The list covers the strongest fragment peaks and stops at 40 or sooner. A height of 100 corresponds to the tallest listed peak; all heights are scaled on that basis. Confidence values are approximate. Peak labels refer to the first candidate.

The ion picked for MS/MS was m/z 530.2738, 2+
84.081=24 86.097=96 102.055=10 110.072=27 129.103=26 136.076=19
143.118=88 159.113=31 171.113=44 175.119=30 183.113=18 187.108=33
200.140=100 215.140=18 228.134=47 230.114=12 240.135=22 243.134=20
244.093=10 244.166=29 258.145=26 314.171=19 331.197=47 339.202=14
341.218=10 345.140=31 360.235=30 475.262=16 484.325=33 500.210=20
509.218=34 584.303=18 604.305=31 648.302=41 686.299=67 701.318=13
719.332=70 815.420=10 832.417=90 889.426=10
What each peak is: 175.119 y1 +R | 360.235 y3 +GK | 475.262 y4 +N(deam) | 604.305 y5 +E | 719.332 y6 +D | 832.417 y7 +I | 228.134 b2 +NL | 341.218 b3 +I | 701.318 y6-H2O | 200.140 a2 | 84.081 immonium K-NH3 | 86.097 immonium L/I | 102.055 immonium E
Candidate: NLIDEN(deam)GKR
Probability correct: 0.98
Modifications: deamidation on N6
Elemental formula: C43H74N14O17
Calculated mass: 1058.5356 Da
Mass error: -2.4 ppm
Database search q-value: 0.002
Source protein: Exosome complex component Rrp41 (ecx1, A0A060HEZ9)
Organism: Nitrososphaera viennensis
Observed mass: 1058.533 Da

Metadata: Derived from Nitrososphaera viennensis EN76. Experimental condition: strain: EN76; material: membrane fraction; medium: freshwater medium with ammonium chloride and pyruvate; setting: continuous bioreactor culture; extract: n-dodecyl-beta-D-maltoside solubilised membrane proteins, gel bands. Protein cleavage by trypsin. Spectra from Q Exactive HF. Multiply charged fragments may be listed at their singly charged m/z, since the data were charge-deconvoluted.